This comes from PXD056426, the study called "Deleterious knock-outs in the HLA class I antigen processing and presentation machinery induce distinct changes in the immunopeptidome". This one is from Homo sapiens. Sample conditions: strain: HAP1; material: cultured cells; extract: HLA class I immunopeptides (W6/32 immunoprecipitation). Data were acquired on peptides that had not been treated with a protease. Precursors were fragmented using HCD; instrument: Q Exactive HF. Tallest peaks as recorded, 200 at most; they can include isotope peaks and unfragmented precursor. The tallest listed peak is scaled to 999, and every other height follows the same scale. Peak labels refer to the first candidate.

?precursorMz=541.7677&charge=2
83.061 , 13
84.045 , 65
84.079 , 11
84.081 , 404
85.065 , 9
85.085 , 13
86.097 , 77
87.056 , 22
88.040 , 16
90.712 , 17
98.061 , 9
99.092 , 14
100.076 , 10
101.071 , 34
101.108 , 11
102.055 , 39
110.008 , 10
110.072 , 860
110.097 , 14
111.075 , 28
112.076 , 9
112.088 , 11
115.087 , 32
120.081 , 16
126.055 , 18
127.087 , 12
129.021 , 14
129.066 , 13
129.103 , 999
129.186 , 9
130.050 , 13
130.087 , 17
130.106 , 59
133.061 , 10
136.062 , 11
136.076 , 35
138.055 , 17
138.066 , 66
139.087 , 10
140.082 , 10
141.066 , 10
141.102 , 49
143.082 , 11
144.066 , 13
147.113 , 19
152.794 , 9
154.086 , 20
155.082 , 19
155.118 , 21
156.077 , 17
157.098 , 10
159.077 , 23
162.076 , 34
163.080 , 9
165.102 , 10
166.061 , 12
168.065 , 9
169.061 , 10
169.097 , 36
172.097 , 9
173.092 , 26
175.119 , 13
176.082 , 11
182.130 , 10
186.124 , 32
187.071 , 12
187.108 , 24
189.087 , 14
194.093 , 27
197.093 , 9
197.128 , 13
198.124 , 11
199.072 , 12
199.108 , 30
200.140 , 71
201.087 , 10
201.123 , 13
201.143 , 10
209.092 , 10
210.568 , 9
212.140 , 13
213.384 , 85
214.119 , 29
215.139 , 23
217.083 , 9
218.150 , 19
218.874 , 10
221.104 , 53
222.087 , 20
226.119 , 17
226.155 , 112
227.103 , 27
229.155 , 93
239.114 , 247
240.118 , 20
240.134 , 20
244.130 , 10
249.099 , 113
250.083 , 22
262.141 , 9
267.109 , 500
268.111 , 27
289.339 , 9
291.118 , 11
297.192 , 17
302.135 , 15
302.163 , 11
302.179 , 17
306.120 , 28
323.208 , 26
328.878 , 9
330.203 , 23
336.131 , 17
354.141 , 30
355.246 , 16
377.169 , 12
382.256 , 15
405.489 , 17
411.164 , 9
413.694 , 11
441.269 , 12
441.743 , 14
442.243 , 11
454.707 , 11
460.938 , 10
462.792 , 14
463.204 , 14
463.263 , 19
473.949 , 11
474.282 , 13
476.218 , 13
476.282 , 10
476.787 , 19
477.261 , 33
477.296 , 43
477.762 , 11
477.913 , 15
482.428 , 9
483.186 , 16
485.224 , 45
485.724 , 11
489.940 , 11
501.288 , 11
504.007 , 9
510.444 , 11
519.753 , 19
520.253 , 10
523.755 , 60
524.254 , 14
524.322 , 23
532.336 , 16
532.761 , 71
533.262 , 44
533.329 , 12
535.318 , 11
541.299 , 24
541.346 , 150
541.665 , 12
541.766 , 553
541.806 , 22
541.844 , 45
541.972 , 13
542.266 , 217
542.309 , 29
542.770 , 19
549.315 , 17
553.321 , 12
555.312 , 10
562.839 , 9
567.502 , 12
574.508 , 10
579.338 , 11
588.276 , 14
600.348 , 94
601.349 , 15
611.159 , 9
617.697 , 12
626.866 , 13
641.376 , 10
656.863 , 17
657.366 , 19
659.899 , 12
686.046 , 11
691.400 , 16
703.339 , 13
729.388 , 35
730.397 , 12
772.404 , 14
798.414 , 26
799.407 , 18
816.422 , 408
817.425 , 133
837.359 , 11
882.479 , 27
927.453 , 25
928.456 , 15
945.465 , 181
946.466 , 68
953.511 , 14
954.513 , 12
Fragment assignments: 229.16: y2 +PL, 330.20: y3 +T, 600.35: y6 +GGR, 729.39: y7 +E, 816.42: y8 +S, 945.47: y9 +E, 267.11: b2 +HE, 354.14: b3 +S, 483.19: b4 +E, 377.17: b7 2+ +GGR, 476.22: b9 2+ +TP, 798.41: y8-H2O, 927.45: y9-H2O, 249.10: b2-H2O, 336.13: b3-H2O, 239.11: a2, 532.76: prec-H2O 2+, 541.77: prec 2+, 159.08: internal EG-CO, 169.06: internal EG-H2O, 187.07: internal EG, 189.09: internal ES-CO, 199.07: internal ES-H2O, 199.11: internal TP, 217.08: internal ES, 84.05: immonium E-H2O, 86.10: immonium L/I, 102.06: immonium E, 110.07: immonium H, 112.09: immonium R-NH3, 111.08: immonium H iso1, 240.12: a2 iso1, 268.11: b2 iso1, 533.26: prec-H2O 2+ iso1, 601.35: y6 iso1, 730.40: y7 iso1, 817.43: y8 iso1, 928.46: y9-H2O iso1, 946.47: y9 iso1
Peptide call: HESEGGRTPL (99%)
Elemental formula: C44H71N15O17 | Precursor mass error: +5.2 ppm | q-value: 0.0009